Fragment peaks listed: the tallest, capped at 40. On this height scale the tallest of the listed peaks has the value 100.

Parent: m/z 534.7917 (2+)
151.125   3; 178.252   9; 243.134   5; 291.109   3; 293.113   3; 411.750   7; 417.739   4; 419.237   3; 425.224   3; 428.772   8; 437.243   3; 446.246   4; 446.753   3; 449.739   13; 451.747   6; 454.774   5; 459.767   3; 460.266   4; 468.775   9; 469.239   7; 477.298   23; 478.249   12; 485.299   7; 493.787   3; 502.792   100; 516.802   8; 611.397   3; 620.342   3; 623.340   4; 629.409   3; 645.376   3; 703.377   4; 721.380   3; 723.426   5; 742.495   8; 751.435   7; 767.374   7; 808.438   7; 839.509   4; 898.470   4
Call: GLM(ox)KKAYEL
ID confidence: 0.50
Lower-ranked matches: GIM(ox)KKAYEL, probability 0.50
Leucine and isoleucine cannot be told apart here.
Measured neutral mass: 1067.569 Da
Peaks accounted for for the leading candidate:
502.792,precursor-CH4SO++
449.739,y7++
751.435,y6+
469.239,b8++
808.438,b7+
243.134,y2-H2O+
446.246,b4+
898.470,y7+
417.739,y7-CH4SO++
623.340,y5+
645.376,b6+

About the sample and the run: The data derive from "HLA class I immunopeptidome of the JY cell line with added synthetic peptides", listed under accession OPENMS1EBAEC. Species of origin: Homo sapiens. Recorded for this sample: strain: JY cell line. Enzyme: none (no digestion step). Note that fragmentation was by CID.